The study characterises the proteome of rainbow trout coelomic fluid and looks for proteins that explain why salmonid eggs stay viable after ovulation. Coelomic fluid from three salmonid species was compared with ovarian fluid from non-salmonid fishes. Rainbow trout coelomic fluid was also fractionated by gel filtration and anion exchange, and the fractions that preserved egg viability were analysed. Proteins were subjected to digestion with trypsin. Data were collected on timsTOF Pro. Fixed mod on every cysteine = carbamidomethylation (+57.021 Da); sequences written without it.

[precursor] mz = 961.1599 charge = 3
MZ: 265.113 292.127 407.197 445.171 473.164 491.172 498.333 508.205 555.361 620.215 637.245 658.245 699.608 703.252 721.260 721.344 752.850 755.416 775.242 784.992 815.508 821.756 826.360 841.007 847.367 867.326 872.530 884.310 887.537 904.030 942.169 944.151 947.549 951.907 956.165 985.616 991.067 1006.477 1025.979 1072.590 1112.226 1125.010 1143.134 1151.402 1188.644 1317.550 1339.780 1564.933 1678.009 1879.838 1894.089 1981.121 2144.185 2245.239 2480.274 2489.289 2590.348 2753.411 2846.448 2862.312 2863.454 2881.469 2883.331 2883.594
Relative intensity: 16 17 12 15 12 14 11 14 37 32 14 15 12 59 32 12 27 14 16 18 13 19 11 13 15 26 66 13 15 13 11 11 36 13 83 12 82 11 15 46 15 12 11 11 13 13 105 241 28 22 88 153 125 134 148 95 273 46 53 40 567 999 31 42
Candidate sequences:
1) QYTDETYSSEIPKPAWLGFLGPIIR - 99%
Chemical formula: C135H201N31O39 | Calculated mass: 2880.4698 Da | Precursor error: -4.1 ppm | Explained intensity: 66% | From protein: ferroxidase (hephl1a, A0A6P6LAU2) | Residues: 77-101 | Residues whose order the peaks leave open: P12-K13, P14-W16, F19-L20, P22-R25
Fragment ions: 292.127 (b2+), 491.172 (b4-NH3+), 498.333 (y4+), 508.205 (b4+), 555.361 (y5+), 620.215 (b5-NH3+), 637.245 (b5+), 721.260 (b6-NH3+), 815.508 (y7+), 847.367 (b15-NH3++), 872.530 (y8+), 904.030 (y16++), 947.549 (y17++), 985.616 (y9+), 991.067 (y18++), 1072.590 (y19++), 1317.550 (b11+), 1339.780 (y12+), 1564.933 (y14+), 1678.009 (y15+), 1879.838 (b16-NH3+), 1894.089 (y17+), 1981.121 (y18+), 2144.185 (y19+), 2245.239 (y20+), 2489.289 (y22+), 2590.348 (y23+), 2753.411 (y24+), 2881.469 (parent+)